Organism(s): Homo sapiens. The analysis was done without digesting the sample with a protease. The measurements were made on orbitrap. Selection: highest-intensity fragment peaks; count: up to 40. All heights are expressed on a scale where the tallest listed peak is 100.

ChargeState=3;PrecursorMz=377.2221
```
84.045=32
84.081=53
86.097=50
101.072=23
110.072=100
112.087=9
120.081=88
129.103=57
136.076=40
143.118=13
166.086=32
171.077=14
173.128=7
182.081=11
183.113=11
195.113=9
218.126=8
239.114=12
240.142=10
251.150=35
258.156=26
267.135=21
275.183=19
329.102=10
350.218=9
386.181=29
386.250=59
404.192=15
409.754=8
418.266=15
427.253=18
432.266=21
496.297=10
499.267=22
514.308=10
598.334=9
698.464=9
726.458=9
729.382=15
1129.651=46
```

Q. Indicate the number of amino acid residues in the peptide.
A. Its length is 9 residues.

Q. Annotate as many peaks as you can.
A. Q-NH3 immonium = 84.045 | K-NH3 immonium = 84.081 | L/I immonium = 86.097 | Q immonium = 101.072 | H immonium = 110.072 | R-NH3 immonium = 112.087 | F immonium = 120.081 | y1 = 166.086 | internal HT = 239.114 | b2-H2O = 240.142 | internal LH = 251.150 | b2 = 258.156 | y2 = 267.135 | internal VLH = 350.218 | y3-H2O = 386.181 | b3 = 386.250 | y3 = 404.192 | b7 2+ = 432.266 | b4-H2O = 496.297 | y4-H2O = 499.267 | b4 = 514.308 | y5-H2O = 598.334 | a6 = 698.464 | b6 = 726.458 | parent = 1129.651

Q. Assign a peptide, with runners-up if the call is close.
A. RTKQVLHTF
Conf.: 99%